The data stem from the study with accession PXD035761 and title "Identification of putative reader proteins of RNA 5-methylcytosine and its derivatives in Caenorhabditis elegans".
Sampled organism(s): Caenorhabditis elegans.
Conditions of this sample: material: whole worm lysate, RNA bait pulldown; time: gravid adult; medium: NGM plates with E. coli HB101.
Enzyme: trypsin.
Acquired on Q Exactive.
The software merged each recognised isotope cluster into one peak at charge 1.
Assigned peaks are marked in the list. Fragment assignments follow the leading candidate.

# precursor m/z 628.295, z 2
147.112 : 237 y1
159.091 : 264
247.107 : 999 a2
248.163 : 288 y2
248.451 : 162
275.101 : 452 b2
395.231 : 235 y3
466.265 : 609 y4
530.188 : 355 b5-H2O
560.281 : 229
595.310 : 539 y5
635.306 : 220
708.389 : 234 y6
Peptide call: (-17.03)-QYDSALEAFTK
P(correct): 0.99
PTMs: cyclisation to pyroglutamate on the N-terminus | Molecular formula: C57H82N12O20 | Cleavages seen: 7 of 10 | From protein: Mitochondrial import receptor subunit tomm-70 (tomm-70, Q02335) | Protein positions: 59-69 | Observed mass: 1254.575 Da